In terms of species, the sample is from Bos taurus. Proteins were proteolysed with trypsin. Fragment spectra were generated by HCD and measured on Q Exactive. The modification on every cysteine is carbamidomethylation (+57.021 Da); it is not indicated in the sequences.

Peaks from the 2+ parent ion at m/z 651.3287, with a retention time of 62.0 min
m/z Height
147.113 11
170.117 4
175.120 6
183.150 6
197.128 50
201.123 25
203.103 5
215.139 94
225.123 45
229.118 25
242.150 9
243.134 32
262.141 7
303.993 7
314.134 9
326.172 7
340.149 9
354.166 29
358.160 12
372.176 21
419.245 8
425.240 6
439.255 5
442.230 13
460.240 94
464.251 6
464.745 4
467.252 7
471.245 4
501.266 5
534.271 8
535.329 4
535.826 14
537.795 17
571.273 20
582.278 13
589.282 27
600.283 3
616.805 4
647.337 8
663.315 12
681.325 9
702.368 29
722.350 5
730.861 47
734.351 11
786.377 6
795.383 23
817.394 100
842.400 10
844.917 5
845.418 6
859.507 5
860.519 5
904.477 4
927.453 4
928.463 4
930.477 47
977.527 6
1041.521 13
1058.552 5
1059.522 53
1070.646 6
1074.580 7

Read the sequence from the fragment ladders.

The neutral mass is 1300.643 Da for the 2+ precursor at m/z 651.3287.

y-ion ladder, read starting at the C-terminus, from H2O plus a proton (19.018):
y1 147.113: +128.095 = K
y2 262.141: +115.028 = D
y4 460.240: +198.099 = a gap that fits P + T (order open)
y5 589.282: +129.042 = E
y6 702.368: +113.086 = L/I
y7 817.394: +115.026 = D
y8 930.477: +113.083 = L/I
y9 1059.522: +129.045 = E
Gap from the last y ion to MH+: 242.13 = a gap that fits E + L/I, or K + N (order open)

Stepping through the b ions from the N-terminus, beginning from a proton (1.007):
b2 243.134: +242.127 = a gap that fits E + L/I, or K + N (order open)
b3 372.176: +129.042 = E
b5 600.283: +228.107 = a gap that fits D + L/I, or E + V, or M + P (order open)

Result: [gap 242.127]ELDLE[gap 198.099]DK, incomplete where a mass is shown. L is written for L/I.

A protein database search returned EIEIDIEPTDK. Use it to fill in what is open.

The gap of 242.127 is EI, calculated 242.127.
The gap of 198.099 is PT, calculated 198.100.
Peptide mass: 1300.640 Da (calculated).

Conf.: 99%
Peak assignments:
* 147.11 = y1
* 201.12 = int. ID-CO
* 215.14 = a2
* 225.12 = b2-H2O
* 229.12 = int. ID
* 243.13 = b2
* 262.14 = y2
* 314.13 = int. PTD
* 340.15 = int. EID-H2O
* 354.17 = b3-H2O
* 358.16 = int. EID
* 372.18 = b3
* 442.23 = y4-H2O
* 460.24 = y4
* 467.25 = b4-H2O
* 471.25 = int. IEID
* 571.27 = y5-H2O
* 582.28 = b5-H2O
* 589.28 = y5
* 600.28 = b5
* 702.37 = y6
* 817.39 = y7
* 930.48 = y8
* 1059.52 = y9